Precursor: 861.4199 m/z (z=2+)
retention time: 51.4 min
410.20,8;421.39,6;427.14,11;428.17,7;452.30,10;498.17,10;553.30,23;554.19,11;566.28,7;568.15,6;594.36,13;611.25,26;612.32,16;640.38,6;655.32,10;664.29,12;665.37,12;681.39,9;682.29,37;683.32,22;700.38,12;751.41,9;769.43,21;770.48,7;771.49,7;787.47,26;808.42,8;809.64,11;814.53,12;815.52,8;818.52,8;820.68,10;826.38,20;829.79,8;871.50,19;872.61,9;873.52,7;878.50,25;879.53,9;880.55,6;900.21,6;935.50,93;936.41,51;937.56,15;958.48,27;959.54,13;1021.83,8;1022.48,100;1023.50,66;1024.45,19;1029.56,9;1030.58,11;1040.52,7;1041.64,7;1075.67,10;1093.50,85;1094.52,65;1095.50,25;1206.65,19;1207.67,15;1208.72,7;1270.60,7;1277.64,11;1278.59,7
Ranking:
- SGQGDALASGPVETGPM(+15.99)K(+4.03)	very strong
Mods: oxidation on M17 and a SILAC label on K18; Theoretical neutral mass: 1720.8240 Da; Error: +0.7 ppm; Cleavages seen: 9 of 17; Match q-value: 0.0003; Protein match: Serine/threonine-protein kinase mTOR (MTOR, P42345); Organism: Homo sapiens; Precursor neutral mass: 1720.825 Da
Peak assignments:
1022.48	y10
935.50	y9
1093.50	y11
1023.50	y10 iso1
1094.52	y11 iso1
936.41	y9 iso1
682.29	y6 or b8-H2O
787.47	b9
611.25	b7-H2O
878.50	y8
553.30	y5
769.43	b9-H2O
826.38	b10-H2O
1206.65	y12
1207.67	y12 iso1
700.38	b8
664.29	y6-H2O
554.19	y5 iso1
427.14	b5-H2O
1277.64	y13
498.17	b6-H2O
452.30	y4
879.53	y8 iso1
1040.52	b12
1270.60	b14
1278.59	y13 iso1

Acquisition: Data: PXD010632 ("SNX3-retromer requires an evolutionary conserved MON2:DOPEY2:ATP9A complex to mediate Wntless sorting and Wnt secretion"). The biological material was derived from Homo sapiens. The study identifies interaction partners of the retromer-associated sorting nexin SNX3 in human cells to understand how SNX3-retromer sorts the Wnt chaperone Wntless. GFP, GFP-SNX3 and GFP-SNX12 expressing RPE-1 cells were SILAC-labelled, immunoisolated with GFP traps, pooled and analysed together in one multiplexed LC-MS/MS dataset. Proteolysis: trypsin. Setup: LTQ Orbitrap Velos, CID. Low-resolution MS/MS; allow 0.5 m/z on fragment masses.